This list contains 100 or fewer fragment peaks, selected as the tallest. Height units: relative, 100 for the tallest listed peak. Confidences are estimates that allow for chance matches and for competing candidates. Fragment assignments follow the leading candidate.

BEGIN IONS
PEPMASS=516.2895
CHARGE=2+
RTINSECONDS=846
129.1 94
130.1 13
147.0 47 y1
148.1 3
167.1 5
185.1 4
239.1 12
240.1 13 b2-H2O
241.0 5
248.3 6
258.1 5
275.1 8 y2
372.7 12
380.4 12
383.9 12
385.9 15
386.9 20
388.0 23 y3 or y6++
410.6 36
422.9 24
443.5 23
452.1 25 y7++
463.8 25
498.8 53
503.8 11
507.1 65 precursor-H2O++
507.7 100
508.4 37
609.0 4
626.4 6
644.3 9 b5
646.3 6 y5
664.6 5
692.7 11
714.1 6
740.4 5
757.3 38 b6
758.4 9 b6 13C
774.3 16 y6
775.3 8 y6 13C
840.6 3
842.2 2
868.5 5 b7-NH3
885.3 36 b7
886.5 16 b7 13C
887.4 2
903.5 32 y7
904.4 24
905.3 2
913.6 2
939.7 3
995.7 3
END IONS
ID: KEQEELKK 99%
Molecular formula: C44H78N12O16
Theoretical neutral mass: 1030.5659 Da
Precursor mass error: -1.4 ppm
Intensity explained: 37%
Cleavages seen: 6 of 7
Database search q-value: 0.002
Protein's organism: Mus musculus
Measured neutral mass: 1030.564 Da
Order not shown by the fragments: none

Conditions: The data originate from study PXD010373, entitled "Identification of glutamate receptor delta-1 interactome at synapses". The sample analysed here came from Mus musculus. The sample: strain: Swiss; material: brain synaptic membrane fraction; time: postnatal day 15; extract: immunoprecipitation, on-bead tryptic digest. The peptides come from proteins digested with trypsin. Data were collected with HCD fragmentation on Orbitrap Fusion Lumos. The fragment scans are low resolution (about ±0.5 m/z).